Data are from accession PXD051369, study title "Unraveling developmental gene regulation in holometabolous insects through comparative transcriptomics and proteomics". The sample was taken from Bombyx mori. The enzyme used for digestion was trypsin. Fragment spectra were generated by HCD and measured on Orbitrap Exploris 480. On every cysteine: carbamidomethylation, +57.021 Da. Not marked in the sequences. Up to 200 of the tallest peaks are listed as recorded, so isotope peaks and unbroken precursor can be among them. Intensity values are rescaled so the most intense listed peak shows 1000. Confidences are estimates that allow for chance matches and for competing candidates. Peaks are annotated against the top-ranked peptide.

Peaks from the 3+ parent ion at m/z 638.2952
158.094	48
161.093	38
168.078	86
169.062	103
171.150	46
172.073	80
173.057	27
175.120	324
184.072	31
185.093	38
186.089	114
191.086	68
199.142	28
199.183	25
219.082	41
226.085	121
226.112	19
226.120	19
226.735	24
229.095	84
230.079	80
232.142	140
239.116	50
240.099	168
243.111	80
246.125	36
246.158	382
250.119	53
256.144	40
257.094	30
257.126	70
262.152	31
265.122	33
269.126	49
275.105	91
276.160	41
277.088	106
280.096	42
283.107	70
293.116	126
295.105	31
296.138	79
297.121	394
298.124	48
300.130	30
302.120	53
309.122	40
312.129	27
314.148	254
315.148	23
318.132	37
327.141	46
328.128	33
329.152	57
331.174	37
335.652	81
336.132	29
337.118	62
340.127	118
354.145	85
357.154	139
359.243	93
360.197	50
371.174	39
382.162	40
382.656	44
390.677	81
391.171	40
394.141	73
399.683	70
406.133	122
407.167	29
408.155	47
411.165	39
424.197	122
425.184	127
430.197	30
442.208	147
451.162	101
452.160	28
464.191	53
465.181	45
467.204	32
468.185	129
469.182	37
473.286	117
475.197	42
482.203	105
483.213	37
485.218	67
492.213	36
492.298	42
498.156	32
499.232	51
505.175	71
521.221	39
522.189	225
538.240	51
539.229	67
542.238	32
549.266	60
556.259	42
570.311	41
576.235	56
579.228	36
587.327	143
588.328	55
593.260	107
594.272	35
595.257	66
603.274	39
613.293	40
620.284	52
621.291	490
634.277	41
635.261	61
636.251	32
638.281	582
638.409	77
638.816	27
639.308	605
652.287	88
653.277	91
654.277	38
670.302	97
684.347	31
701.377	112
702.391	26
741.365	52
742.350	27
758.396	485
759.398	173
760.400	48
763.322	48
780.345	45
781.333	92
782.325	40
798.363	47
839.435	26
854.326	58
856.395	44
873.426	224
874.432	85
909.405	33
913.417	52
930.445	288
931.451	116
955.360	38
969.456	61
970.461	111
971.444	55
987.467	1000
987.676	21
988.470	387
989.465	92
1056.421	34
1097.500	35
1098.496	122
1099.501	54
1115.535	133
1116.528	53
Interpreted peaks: 175.120 = y1, 246.158 = y2, 359.243 = y3, 473.286 = y4, 587.327 = y5, 701.377 = y6, 758.396 = y7, 873.426 = y8, 930.445 = y9, 987.467 = y10, 1115.535 = y11, 186.089 = b2, 314.148 = b3, 442.208 = b4, 499.232 = b5, 556.259 = b6, 670.302 = b7, 798.363 = b8, 570.311 = y5-NH3, 684.347 = y6-NH3, 741.365 = y7-NH3, 856.395 = y8-NH3, 913.417 = y9-NH3, 1098.496 = y11-NH3, 168.078 = b2-H2O, 169.062 = b2-NH3, 296.138 = b3-H2O, 297.121 = b3-NH3, 424.197 = b4-H2O, 425.184 = b4-NH3, 482.203 = b5-NH3, 538.240 = b6-H2O, 539.229 = b6-NH3, 652.287 = b7-H2O, 653.277 = b7-NH3, 780.345 = b8-H2O, 781.333 = b8-NH3, 158.094 = a2, 172.073 = int(GN), 173.057 = int(GN(deam)), 229.095 = int(NN), 230.079 = int(GGN(deam)), 243.111 = int(NQ), 257.126 = int(QQ), 357.154 = int(QGGN), 298.124 = b3-NH3 13C, 315.148 = b3 13C, 588.328 = y5 13C, 654.277 = b7-NH3 13C, 759.398 = y7 13C, 760.400 = y7 13C2, 874.432 = y8 13C, 931.451 = y9 13C, 988.470 = y10 13C, 989.465 = y10 13C2, 1099.501 = y11-NH3 13C
Assignment: QGQQGGNQQGGN(deam)GNNNIAR (99%)
Modifications: deamidation on N12; Molecular formula: C72H117N31O31; Monoisotopic mass: 1911.8532 Da; Precursor error: +5.5 ppm; Share of listed intensity explained: 51%; Precursor neutral mass: 1911.864 Da; Stretches of unproven order: Q1-G2